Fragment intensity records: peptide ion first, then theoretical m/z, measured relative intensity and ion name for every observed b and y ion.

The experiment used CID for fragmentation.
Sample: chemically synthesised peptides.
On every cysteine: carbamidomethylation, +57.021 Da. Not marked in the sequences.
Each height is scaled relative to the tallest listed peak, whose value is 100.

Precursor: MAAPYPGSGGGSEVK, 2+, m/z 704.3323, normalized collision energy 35
567.775	100.0 <y12++>
874.427	62.7 <y10>
603.293	62.2 <y13++>
1134.543	36.4 <y12>
534.238	16.4 <b5>
274.122	9.9 <b3>
437.717	6.1 <y10++>
638.812	5.0 <y14++>
633.320	4.0 <y7>
519.249	3.7 <y11++>
519.277	3.7 <y5>
1037.490	3.5 <y11>
1205.580	3.3 <y13>
777.374	3.3 <y9>
1261.552	2.8 <b14>
1162.483	2.2 <b13>
889.387	2.0 <b10>
631.291	2.0 <b6>
576.299	2.0 <y6>
246.181	1.8 <y2>
775.344	1.7 <b8>
688.312	1.7 <b7>
371.175	1.6 <b4>
946.409	1.6 <b11>
720.352	1.6 <y8>
462.256	1.4 <y4>
1033.441	1.4 <b12>
375.224	1.3 <y3>
1276.617	0.9 <y14>
832.366	0.9 <b9>
389.190	0.5 <y9++>
203.085	0.5 <b2>
317.164	0.4 <y7++>
360.680	0.1 <y8++>

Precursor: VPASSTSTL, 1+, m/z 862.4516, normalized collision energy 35
763.383	100.0 <y8>
731.357	58.1 <b8>
630.309	49.0 <b7>
543.277	44.8 <b6>
595.293	33.1 <y6>
355.198	25.7 <b4>
442.230	20.3 <b5>
508.261	10.1 <y5>
666.330	9.5 <y7>
421.229	7.3 <y4>
268.166	3.0 <b3>
320.182	1.6 <y3>

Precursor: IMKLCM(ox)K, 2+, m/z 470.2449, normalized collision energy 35
695.358	100.0 <y5>
413.703	66.7 <y6++>
348.183	49.6 <y5++>
567.263	47.9 <y4>
454.179	24.3 <y3>
826.398	15.3 <y6>
245.132	13.0 <b2>
486.311	10.7 <b4>
793.377	9.0 <b6>
373.227	4.2 <b3>
147.113	4.1 <y1>
294.148	3.8 <y2>
646.341	3.5 <b5>
397.192	2.0 <b6++>
323.674	0.7 <b5++>
284.135	0.4 <y4++>

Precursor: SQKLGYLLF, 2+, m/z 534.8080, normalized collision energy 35
790.446	100.0 <b7>
903.530	98.4 <b8>
452.269	86.4 <b8++>
853.518	68.3 <y7>
279.170	39.6 <y2>
677.362	32.6 <b6>
344.193	24.6 <b3>
216.098	23.8 <b2>
725.423	23.6 <y6>
166.086	23.5 <y1>
457.277	20.2 <b4>
514.298	17.7 <b5>
392.254	14.2 <y3>
395.727	12.6 <b7++>
555.318	8.7 <y4>
612.339	6.0 <y5>
491.292	4.3 <y8++>
339.184	0.1 <b6++>
981.577	0.1 <y8>
229.142	0.1 <b4++>
427.263	0.1 <y7++>

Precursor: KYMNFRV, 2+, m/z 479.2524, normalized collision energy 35
829.403	100.0 <y6>
666.339	66.6 <y5>
421.256	22.9 <y3>
420.713	19.5 <b6++>
535.299	14.6 <y4>
292.166	5.8 <b2>
840.419	5.1 <b6>
274.187	3.4 <y2>
423.206	3.2 <b3>
415.205	3.1 <y6++>
684.317	0.9 <b5>
537.249	0.9 <b4>
269.128	0.7 <b4++>
268.153	0.5 <y4++>
333.673	0.3 <y5++>

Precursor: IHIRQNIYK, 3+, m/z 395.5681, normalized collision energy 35
467.777	100.0 <y7++>
536.307	24.9 <y8++>
251.150	18.9 <b2>
438.264	7.8 <b7++>
411.235	6.1 <y6++>
520.335	5.6 <b4>
381.722	5.4 <b6++>
519.796	3.4 <b8++>
147.113	2.0 <y1>
310.176	2.0 <y2>
364.234	1.7 <b3>
762.437	1.0 <b6>
875.521	0.8 <b7>
260.671	0.7 <b4++>
324.701	0.5 <b5++>
665.362	0.4 <y5>
423.260	0.4 <y3>
648.394	0.2 <b5>
269.155	0.1 <y4++>
821.463	0.1 <y6>
333.184	0.1 <y5++>
212.134	0.1 <y3++>
934.547	0.1 <y7>
155.592	0.1 <y2++>
182.621	0.1 <b3++>
126.079	0.1 <b2++>

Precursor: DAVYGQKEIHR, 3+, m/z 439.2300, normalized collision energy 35
565.309	100.0 <y9++>
515.775	70.4 <y8++>
187.071	16.4 <b2>
286.140	10.9 <b3>
425.262	10.9 <y3>
434.243	7.3 <y7++>
312.178	3.6 <y2>
341.703	3.0 <y5++>
554.305	2.5 <y4>
405.733	2.4 <y6++>
175.119	2.3 <y1>
600.828	2.3 <y10++>
213.135	1.6 <y3++>
891.421	1.1 <b8>
682.399	0.9 <y5>
571.285	0.9 <b10++>
449.203	0.6 <b4>
634.283	0.5 <b6>
381.693	0.3 <b7++>
762.378	0.2 <b7>
1004.505	0.1 <b9>
502.756	0.1 <b9++>
277.656	0.1 <y4++>
156.593	0.1 <y2++>

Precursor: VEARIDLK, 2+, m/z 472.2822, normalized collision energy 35
684.367	100.0 <b6>
260.197	55.1 <y2>
358.227	11.5 <y6++>
797.452	8.7 <b7>
456.257	6.9 <b4>
147.113	3.5 <y1>
715.446	3.1 <y6>
229.118	1.1 <b2>
422.748	1.0 <y7++>
569.341	0.9 <b5>
399.229	0.7 <b7++>
844.489	0.5 <y7>
342.687	0.3 <b6++>
375.224	0.3 <y3>
488.308	0.2 <y4>
644.409	0.2 <y5>
300.155	0.1 <b3>
228.632	0.1 <b4++>

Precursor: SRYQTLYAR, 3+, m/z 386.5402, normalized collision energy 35
375.201	100.0 <b6++>
409.219	27.0 <y3>
522.303	3.6 <y4>
175.119	3.4 <y1>
246.156	3.1 <y2>
318.659	2.8 <b5++>
636.310	1.7 <b5>
456.732	1.5 <b7++>
457.740	1.4 <y7++>
261.655	1.2 <y4++>
623.351	1.2 <y5>
205.113	1.0 <y3++>
312.179	0.9 <y5++>
268.135	0.9 <b4++>
535.262	0.7 <b4>
244.140	0.6 <b2>
749.394	0.4 <b6>
407.204	0.3 <b3>
204.106	0.1 <b3++>
751.410	0.1 <y6>

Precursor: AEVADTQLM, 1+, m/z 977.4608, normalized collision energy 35
828.410	100.0 <b8>
715.326	29.2 <b7>
587.267	11.0 <b6>
777.381	5.8 <y7>
678.313	4.9 <y6>
486.219	4.4 <b5>
607.276	2.9 <y5>
492.249	2.5 <y4>
371.193	1.4 <b4>
391.201	1.3 <y3>
300.155	1.1 <b3>
906.424	0.2 <y8>

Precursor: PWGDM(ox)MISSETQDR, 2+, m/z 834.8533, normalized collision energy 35
822.359	100.0 <y7>
1385.567	61.4 <y12>
935.443	51.7 <y8>
1213.519	50.8 <y10>
456.188	41.7 <b4>
786.327	38.5 <y13++>
735.327	37.1 <y6>
1066.483	28.6 <y9>
519.252	26.9 <y4>
284.139	20.0 <b2>
847.348	17.8 <b7>
734.264	16.9 <b6>
1494.588	16.4 <b13>
1150.454	15.7 <b10>
648.295	11.7 <y5>
1328.546	7.6 <y11>
934.380	7.2 <b8>
341.161	6.3 <b3>
603.223	5.2 <b5>
418.204	5.0 <y3>
290.146	3.6 <y2>
1021.412	2.3 <b9>
1251.502	2.1 <b11>
1571.646	1.6 <y13>
1379.561	1.6 <b12>
607.263	1.5 <y10++>
693.287	1.5 <y12++>
533.745	1.2 <y9++>
664.776	1.1 <y11++>
468.225	0.5 <y8++>

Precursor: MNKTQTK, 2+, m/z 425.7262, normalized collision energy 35
605.362	100.0 <y5>
477.267	83.5 <y4>
360.206	75.1 <y6++>
719.405	58.0 <y6>
246.091	33.8 <b2>
704.340	14.5 <b6>
248.160	12.4 <y2>
147.113	10.2 <y1>
374.186	10.1 <b3>
603.292	8.8 <b5>
303.184	7.2 <y5++>
376.219	7.2 <y3>
475.233	6.7 <b4>
352.673	3.9 <b6++>
238.120	0.5 <b4++>
302.150	0.3 <b5++>
239.137	0.1 <y4++>